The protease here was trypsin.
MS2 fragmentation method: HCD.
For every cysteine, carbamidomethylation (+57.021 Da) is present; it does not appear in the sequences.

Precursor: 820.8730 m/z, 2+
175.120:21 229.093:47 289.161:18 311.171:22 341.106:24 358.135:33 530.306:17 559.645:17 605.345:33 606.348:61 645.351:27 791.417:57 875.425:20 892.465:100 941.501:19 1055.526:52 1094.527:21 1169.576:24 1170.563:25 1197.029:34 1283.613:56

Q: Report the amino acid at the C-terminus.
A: Arginine, R.

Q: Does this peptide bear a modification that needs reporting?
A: The answer is no.

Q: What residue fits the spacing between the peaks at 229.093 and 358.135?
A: The observed gap, 129.042, agrees with the residue mass of glutamate (E), 129.043.

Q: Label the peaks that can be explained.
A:
y1 175.120
y2 289.161
y4 530.306
y6 791.417
y7 892.465
y8 1055.526
y9 1169.576
y10 1283.613
b2 229.093
b3 358.135
b3-NH3 341.106

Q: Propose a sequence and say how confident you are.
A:
1. NNENNYTFNQLNR: very high